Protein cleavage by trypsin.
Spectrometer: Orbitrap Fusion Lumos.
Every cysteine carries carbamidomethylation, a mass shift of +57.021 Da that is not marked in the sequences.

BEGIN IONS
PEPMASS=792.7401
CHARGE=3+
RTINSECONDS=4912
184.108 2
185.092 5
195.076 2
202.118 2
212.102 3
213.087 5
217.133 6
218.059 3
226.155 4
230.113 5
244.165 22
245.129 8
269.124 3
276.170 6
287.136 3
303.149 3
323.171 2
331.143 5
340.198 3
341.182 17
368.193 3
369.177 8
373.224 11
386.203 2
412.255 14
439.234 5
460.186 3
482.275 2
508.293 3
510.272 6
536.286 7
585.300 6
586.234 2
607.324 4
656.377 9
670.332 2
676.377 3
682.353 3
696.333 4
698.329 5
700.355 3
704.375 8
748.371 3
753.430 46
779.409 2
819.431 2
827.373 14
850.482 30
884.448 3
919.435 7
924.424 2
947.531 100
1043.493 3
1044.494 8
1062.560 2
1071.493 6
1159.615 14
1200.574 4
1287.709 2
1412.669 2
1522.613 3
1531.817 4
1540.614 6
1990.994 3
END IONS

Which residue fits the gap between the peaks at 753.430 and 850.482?
Here the gap is 97.052, a match for proline (P) with its residue mass of 97.053.

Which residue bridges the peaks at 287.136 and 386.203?
With a residue mass of 99.068, valine (V) matches the gap of 99.067.

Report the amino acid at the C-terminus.
Residue: lysine (K).

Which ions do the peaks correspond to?
a(2) 202.118, b(2)-H2O 212.102, b(2)-NH3 213.087, int PF-CO 217.133, int CG 218.059, y(2)-H2O 226.155, b(2) 230.113, y(2) 244.165, int PF 245.129, b(3)-H2O 269.124, int FK 276.170, b(3) 287.136, int CGI 331.143, int KPD 341.182, b(4)-H2O 368.193, b(4)-NH3 369.177, int PFK 373.224, b(4) 386.203, y(4) 412.255, int PPPF 439.234, int CGIE 460.186, int PPFPA 510.272, int PPPPF 536.286, int PFKPD 585.300, b(6)-NH3 586.234, int PPPFPA 607.324, y(6) 656.377, int PFKPDP 682.353, b(7)-H2O 698.329, y(7) 753.430, b(8)-H2O 827.373, y(8) 850.482, b(9)-H2O 924.424, y(9) 947.531, y(10) 1062.560, b(10)-H2O 1071.493, y(11) 1159.615, b(11)-NH3 1200.574, y(12) 1287.709, y(14) 1531.817, y(18) 1990.994

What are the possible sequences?
QTGVCGIEPFKPDPPPPFPAPK
Probability: 99%

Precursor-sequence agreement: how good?
The mass error is 0.0 ppm, as the calculated m/z is 792.7401.

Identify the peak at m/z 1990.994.
That peak, m/z 1990.994, is y(18): the last 18 residues (CGIEPFKPDPPPPFPAPK), charge 1+.